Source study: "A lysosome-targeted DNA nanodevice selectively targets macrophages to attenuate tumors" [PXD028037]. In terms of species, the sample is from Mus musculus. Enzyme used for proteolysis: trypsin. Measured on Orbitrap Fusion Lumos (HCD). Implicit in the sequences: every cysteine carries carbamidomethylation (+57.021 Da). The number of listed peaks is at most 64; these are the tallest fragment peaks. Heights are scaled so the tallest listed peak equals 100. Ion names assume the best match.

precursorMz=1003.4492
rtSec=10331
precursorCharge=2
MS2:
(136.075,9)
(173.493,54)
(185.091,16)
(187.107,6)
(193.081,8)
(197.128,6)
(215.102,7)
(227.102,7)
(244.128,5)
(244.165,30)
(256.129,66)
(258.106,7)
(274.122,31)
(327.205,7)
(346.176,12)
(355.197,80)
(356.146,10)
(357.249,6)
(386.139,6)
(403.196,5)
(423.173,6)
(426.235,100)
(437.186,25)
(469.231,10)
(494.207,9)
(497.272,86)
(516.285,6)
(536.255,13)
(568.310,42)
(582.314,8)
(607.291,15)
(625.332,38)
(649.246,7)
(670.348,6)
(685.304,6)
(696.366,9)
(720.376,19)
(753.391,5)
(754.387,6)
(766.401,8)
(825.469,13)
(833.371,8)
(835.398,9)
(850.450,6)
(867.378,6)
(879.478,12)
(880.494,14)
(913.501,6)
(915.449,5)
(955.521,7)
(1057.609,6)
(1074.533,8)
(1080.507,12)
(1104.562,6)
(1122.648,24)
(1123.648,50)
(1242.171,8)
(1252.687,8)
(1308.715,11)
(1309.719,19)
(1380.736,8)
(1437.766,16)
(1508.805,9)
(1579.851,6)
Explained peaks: y2 = 193.08 | b2 = 274.12 | b3 = 437.19 | b4 = 536.26 | b5 = 607.29 | b6 = 720.38 | b7 = 835.40 | Imm-Y = 136.08
Putative peptide: LCYVALDFEQEMATAASS
Match confidence: 85%
Modifications: only the fixed ones | Formula: C86H132N20O31S2 | Calculated monoisotopic mass: 2004.8809 Da | Precursor error: +1.5 ppm | Explained intensity: 12% | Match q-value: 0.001 | Measured neutral mass: 2004.884 Da | Cleavage: one end was not made by the enzyme | Residues the ladder does not order: L1-C2, F8-A16